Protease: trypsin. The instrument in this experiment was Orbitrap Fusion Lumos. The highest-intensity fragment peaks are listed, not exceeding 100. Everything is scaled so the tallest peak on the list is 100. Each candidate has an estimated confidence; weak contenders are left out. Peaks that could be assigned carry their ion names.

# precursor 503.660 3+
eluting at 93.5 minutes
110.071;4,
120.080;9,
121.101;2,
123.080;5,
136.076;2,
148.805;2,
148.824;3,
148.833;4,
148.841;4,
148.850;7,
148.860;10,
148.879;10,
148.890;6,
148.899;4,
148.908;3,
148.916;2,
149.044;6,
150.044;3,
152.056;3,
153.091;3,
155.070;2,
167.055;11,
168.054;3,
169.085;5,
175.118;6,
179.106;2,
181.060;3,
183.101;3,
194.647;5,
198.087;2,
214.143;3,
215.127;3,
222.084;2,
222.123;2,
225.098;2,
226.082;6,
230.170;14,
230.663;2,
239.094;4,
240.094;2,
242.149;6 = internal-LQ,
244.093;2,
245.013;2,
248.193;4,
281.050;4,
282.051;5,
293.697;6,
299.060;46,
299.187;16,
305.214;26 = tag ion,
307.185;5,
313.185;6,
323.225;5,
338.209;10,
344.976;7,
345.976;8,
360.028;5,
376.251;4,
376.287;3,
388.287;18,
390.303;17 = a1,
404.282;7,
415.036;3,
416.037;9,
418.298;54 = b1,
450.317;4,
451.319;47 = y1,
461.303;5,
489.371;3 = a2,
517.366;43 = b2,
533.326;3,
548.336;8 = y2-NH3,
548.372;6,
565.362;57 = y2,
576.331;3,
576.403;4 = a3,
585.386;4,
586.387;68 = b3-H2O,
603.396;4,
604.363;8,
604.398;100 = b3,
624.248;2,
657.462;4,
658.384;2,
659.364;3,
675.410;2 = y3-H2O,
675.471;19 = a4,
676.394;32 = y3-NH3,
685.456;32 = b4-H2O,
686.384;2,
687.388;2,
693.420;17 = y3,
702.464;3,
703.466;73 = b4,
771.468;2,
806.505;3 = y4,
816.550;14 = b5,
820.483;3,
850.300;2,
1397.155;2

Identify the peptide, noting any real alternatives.
[TMTpro]-LVSVLQNK[TMTpro]
Est. probability: 99%
Other candidates: -

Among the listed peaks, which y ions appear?
y1, y2, y3 and y4.